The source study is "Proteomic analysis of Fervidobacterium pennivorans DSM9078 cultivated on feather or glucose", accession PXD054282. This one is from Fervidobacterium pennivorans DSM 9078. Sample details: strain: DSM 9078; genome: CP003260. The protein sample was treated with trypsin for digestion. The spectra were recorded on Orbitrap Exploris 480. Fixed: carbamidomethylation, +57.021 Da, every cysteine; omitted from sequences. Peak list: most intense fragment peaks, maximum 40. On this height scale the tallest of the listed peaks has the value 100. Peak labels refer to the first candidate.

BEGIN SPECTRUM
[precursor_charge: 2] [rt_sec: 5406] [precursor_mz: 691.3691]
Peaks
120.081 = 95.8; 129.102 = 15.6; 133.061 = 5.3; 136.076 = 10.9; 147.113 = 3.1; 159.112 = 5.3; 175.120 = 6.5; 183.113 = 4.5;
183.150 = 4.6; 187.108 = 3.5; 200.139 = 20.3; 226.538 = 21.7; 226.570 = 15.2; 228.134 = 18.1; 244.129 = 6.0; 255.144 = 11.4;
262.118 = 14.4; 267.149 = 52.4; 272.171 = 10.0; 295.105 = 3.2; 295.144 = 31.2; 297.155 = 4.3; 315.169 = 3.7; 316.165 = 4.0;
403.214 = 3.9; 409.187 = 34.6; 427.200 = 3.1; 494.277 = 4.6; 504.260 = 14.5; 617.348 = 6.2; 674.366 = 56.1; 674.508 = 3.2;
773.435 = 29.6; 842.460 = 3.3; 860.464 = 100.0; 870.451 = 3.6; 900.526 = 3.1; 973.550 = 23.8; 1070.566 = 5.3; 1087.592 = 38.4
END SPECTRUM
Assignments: 120.081 = immonium F, 159.112 = int SV-CO, 175.120 = y1, 187.108 = int SV, 200.139 = int NI-CO, 228.134 = int NI, 244.129 = int SVG, 255.144 = y2-NH3, 262.118 = int FN, 267.149 = a2, 272.171 = y2, 295.144 = b2, 297.155 = int NIS-H2O, 315.169 = int NIS, 403.214 = y3, 409.187 = b3, 504.260 = y4, 617.348 = y5, 674.366 = y6, 773.435 = y7, 842.460 = y8-H2O, 860.464 = y8, 973.550 = y9, 1070.566 = y10-NH3, 1087.592 = y10
Assignment: FFNISVGITMPR
Estimated probability: 99%
Modified residues: none; Molecular formula: C64H100N16O16S; Monoisotopic mass: 1380.7224 Da; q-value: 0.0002; Measured neutral mass: 1380.724 Da; Stretches of unproven order: none